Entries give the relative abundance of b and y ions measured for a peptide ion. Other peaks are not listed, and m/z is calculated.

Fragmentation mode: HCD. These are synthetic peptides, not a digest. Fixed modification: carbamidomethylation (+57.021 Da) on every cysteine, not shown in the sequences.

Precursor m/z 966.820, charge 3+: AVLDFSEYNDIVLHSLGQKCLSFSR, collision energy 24
171.113 | 47 b2
175.119 | 3 y1
262.151 | 1 y2
284.197 | 17 b3
399.224 | 33 b4
496.251 | 3 y4
541.774 | 4 y9(2+)
546.292 | 17 b5
633.324 | 6 b6
641.832 | 6 y11(2+)
710.362 | 14 y12(2+)
762.367 | 6 b7
766.904 | 13 y13(2+)
816.438 | 10 y14(2+)
925.430 | 4 b8
930.493 | 14 y16(2+)
937.470 | 3 b17(2+)
987.515 | 36 y17(2+)
1069.047 | 53 y18(2+)
1082.541 | 6 y9
1133.568 | 41 y19(2+)
1177.084 | 100 y20(2+)
1195.625 | 3 y10
1250.618 | 56 y21(2+)
1282.657 | 6 y11
1308.132 | 66 y22(2+)
1364.674 | 37 y23(2+)
1419.716 | 3 y12

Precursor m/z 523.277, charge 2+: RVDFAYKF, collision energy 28
166.086 | 5 y1
294.181 | 15 y2
371.204 | 10 b3
440.737 | 1 b7(2+)
457.245 | 3 y3
518.272 | 6 b4
589.309 | 36 b5
675.350 | 2 y5
752.373 | 100 b6
880.468 | 9 b7

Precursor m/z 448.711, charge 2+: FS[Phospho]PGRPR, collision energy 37
175.119 | 19 y1
243.151 | 2 y4(2+)
272.172 | 38 y2
291.677 | 100 y5(2+)
428.273 | 2 y3
485.294 | 12 y4
582.347 | 19 y5

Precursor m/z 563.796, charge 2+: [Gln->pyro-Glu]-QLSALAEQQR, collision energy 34
175.119 | 22 y1
225.123 | 6 b2
303.178 | 6 y2
312.155 | 25 b3
372.704 | 4 y6(2+)
383.193 | 36 b4
431.236 | 18 y3
496.277 | 7 b5
560.279 | 40 y4
567.314 | 4 b6
631.316 | 100 y5
744.400 | 35 y6
815.437 | 5 y7
902.469 | 2 y8

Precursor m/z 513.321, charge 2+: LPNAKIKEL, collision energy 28
132.102 | 3 y1
211.144 | 5 b2
261.145 | 2 y2
325.187 | 2 b3
383.253 | 1 b7(2+)
389.239 | 3 y3
396.224 | 2 b4
408.253 | 6 y7(2+)
447.774 | 20 b8(2+)
456.779 | 100 y8(2+)
502.324 | 2 y4
524.319 | 5 b5
630.419 | 4 y5
637.403 | 5 b6
701.456 | 4 y6
765.498 | 3 b7
815.499 | 15 y7
894.541 | 2 b8
912.551 | 11 y8

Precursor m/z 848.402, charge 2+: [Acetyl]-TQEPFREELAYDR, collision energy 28
175.119 | 90 y1
272.124 | 6 b2
290.146 | 5 y2
401.167 | 9 b3
453.209 | 6 y3
524.246 | 7 y4
526.262 | 8 y8(2+)
637.330 | 26 y5
648.323 | 100 y10(2+)
712.844 | 7 y11(2+)
766.373 | 15 y6
801.389 | 7 b6
895.416 | 15 y7
1059.474 | 25 b8
1172.558 | 9 b9
1243.595 | 17 b10
1406.659 | 7 b11
1521.686 | 46 b12

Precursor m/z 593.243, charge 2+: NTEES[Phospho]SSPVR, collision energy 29
175.119 | 44 y1
216.098 | 100 b2
345.140 | 13 b3
371.240 | 26 y3
458.272 | 30 y4
536.221 | 23 y9(2+)
712.303 | 26 y6
841.345 | 46 y7
970.388 | 62 y8